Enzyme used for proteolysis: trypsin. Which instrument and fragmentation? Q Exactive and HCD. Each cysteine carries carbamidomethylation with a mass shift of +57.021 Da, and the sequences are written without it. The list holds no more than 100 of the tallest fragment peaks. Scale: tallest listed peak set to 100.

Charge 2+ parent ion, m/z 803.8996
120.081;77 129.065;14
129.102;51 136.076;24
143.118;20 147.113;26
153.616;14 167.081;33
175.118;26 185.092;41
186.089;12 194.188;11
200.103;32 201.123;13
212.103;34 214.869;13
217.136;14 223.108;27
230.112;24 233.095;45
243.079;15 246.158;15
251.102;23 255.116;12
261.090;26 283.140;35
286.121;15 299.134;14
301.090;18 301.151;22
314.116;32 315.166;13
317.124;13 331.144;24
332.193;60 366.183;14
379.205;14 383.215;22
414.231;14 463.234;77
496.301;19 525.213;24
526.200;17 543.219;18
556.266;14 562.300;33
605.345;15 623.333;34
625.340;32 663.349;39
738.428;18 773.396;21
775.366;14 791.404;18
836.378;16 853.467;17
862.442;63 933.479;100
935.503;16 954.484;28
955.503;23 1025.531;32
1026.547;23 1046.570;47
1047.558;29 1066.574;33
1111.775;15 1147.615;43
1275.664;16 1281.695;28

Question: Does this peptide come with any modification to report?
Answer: No, none to report.

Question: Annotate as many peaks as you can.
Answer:
147.11,y1 +K
332.19,y4 +GGA
463.23,y5 +M
562.30,y6 +V
663.35,y7 +T
791.40,y8 +Q
862.44,y9 +A
933.48,y10 +A
1046.57,y11 +L
1147.62,y12 +T
1275.66,y13 +Q
261.09,b2 +EM
129.10,y1-H2O
201.12,y2-NH3
315.17,y4-NH3
773.40,y8-H2O
243.08,b2-H2O
314.12,b3-H2O
543.22,b5-H2O
233.10,a2
283.14,internal AQT-H2O
301.15,internal AQT
331.14,internal MAQ
414.23,internal AQTL

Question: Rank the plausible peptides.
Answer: EMAQTLAAQTVMGGAK
How sure: 99%
Other possibilities: none in contention

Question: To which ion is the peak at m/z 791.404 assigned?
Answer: Peak m/z 791.404 -> y8: the last 8 residues (QTVMGGAK), charge 1+.

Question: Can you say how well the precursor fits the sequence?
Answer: Against the calculated m/z of 803.9000, the error is -0.5 ppm.

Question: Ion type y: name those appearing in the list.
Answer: y1, y4, y5, y6, y7, y8, y9, y10, y11, y12 and y13.